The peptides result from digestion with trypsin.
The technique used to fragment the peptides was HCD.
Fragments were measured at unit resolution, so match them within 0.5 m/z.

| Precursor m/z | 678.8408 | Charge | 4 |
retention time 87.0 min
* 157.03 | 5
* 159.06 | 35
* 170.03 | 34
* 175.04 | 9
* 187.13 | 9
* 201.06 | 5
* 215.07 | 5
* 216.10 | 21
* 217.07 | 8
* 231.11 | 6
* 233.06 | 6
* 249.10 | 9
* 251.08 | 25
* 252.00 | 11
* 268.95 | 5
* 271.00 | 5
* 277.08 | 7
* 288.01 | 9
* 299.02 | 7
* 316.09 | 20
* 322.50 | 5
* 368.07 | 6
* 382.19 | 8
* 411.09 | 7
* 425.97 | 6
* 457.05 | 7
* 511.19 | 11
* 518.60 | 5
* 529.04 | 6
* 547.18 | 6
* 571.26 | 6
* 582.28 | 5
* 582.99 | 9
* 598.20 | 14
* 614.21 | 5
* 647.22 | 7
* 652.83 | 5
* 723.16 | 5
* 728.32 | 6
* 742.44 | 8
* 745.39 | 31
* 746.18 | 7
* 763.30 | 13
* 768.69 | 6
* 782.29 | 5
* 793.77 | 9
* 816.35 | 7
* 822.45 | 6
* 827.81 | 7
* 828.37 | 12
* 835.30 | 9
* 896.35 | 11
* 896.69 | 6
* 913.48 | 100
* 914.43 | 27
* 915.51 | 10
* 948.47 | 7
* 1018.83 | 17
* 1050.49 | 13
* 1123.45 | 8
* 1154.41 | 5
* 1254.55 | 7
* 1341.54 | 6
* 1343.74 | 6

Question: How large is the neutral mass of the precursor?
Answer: Taking the proton mass 1.00728 off the m/z and then multiplying by 4 gives 2711.334 Da.

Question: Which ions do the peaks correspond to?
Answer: 175.04 (y1) | 745.39 (y6) | 816.35 (y7) | 913.48 (y8) | 1050.49 (y9) | 1254.55 (y11) | 1341.54 (y12) | 763.30 (y14^2+) | 828.37 (y15^2+) | 896.69 (y16^2+) | 598.20 (y16^3+) | 1018.83 (y18^2+) | 316.09 (b2) | 157.03 (y1-18) | 288.01 (y2 or a2) | 159.06 (imm W) | 914.43 (y8 isotope)

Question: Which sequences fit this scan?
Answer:
1) WEFTIPFHEALSGFHPAPLC(+57.02)SIR (99%)

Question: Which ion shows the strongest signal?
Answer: The ion at m/z 913.48 is y8, corresponding to the last 8 residues (PAPLCSIR), charge 1+.

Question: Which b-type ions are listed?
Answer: b2.